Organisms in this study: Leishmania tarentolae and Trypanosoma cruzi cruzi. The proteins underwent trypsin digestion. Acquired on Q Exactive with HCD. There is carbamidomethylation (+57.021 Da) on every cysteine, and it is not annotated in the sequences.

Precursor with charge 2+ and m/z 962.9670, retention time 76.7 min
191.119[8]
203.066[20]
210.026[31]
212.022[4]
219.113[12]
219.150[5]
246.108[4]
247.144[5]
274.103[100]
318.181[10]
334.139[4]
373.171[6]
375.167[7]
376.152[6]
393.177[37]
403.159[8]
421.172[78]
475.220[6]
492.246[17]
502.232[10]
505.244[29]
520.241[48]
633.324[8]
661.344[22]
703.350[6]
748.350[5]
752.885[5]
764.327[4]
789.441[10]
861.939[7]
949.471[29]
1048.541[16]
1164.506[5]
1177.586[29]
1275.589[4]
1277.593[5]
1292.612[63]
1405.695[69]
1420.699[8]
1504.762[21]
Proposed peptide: SDAFVIDEVCKRPCTK (99%)
Modifications: only the fixed ones
Formula: C81H133N23O27S2
Explained intensity: 90%
Cleavages seen: 11 of 15
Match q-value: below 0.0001
Protein's organism: Leishmania tarentolae
Order not shown by the fragments: S1-D2, P13-K16
Annotated peaks: 274.103 = b3; 421.172 = b4; 1405.695 = y11; 1292.612 = y10; 520.241 = b5; 393.177 = a4; 505.244 = y4; 1177.586 = y9; 949.471 = y7; 661.344 = y5; 1504.762 = y12; 203.066 = b2; 492.246 = a5; 1048.541 = y8; 219.113 = internal-AF; 789.441 = y6; 502.232 = b5-H2O; 318.181 = internal-AFV; 1420.699 = b12; 191.119 = internal-AF-CO; 403.159 = b4-H2O; 633.324 = b6; 861.939 = y14(2+); 703.350 = y11(2+); 247.144 = internal-FV; 748.350 = b7; 219.150 = internal-FV-CO; 752.885 = y12(2+); 334.139 = internal-DAF; 1275.589 = y10-NH3; 246.108 = a3